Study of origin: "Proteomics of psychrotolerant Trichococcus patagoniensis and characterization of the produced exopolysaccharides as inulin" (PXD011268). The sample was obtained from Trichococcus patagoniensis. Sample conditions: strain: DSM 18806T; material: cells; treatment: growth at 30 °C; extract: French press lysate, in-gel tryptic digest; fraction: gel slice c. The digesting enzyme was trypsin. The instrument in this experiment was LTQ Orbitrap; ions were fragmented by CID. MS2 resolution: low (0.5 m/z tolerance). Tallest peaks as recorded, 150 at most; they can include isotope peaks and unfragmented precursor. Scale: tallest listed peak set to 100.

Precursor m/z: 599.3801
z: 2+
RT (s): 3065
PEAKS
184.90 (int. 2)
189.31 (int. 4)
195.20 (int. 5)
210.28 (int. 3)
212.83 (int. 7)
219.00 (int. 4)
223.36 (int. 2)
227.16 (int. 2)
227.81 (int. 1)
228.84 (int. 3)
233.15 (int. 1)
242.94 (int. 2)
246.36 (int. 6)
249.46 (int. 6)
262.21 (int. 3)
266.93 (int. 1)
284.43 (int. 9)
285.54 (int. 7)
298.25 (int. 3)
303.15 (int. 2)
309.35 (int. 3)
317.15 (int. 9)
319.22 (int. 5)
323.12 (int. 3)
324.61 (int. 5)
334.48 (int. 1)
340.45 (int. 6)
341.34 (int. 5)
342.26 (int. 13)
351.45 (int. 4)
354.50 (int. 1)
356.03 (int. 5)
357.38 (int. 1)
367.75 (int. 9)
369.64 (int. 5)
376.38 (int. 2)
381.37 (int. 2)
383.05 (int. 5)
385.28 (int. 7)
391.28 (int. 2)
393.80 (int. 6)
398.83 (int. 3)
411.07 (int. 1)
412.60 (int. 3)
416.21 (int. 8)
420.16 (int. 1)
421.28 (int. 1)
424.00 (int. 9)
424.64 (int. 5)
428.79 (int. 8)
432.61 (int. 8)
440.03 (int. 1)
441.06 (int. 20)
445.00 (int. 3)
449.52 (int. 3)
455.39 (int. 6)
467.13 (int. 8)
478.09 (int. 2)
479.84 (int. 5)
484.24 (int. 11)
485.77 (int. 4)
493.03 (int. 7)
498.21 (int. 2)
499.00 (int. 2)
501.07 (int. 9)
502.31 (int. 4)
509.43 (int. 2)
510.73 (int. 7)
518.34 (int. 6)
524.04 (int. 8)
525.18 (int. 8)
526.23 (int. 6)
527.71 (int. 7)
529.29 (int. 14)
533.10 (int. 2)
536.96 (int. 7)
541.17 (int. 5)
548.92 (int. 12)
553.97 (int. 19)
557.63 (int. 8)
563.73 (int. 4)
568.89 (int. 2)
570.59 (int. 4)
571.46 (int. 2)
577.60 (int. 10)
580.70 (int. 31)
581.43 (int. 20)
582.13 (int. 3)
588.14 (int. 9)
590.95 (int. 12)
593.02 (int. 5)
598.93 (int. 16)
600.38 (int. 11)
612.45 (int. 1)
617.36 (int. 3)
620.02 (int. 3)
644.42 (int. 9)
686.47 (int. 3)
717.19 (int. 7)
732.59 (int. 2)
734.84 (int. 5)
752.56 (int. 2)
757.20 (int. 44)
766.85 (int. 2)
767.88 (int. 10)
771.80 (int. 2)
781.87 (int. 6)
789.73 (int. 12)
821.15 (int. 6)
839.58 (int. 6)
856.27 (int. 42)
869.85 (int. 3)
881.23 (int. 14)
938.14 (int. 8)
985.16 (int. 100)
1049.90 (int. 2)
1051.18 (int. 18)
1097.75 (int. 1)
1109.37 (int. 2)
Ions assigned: y(3) +GLK (317.15) | y(4) +V (416.21) | y(5) +L (529.29) | y(7) +LD (757.20) | y(8) +V (856.27) | y(9) +E (985.16) | b(2) +VL (212.83) | b(4) +EV (441.06) | b(5) +L (553.97) | b(8) +DLV (881.23) | b(9) +G (938.14) | b(10) +L (1051.18) | y(2)-17 (242.94) | y(9)-18^2 (484.24) | a(2) (184.90) | prec-17^2 (590.95)
Proposed sequence: VLEVLDLVGLK, 99%
Modified residues: none
Monoisotopic mass: 1196.7380 Da
Explained intensity: 38%
Bonds covered: 9 of 10
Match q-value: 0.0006
From protein: Cell division ATP-binding protein FtsE (ftsE, A0A2T5IMJ0)
Position in protein: 118-128
Observed mass: 1196.746 Da
Residues whose order the peaks leave open: V1-L2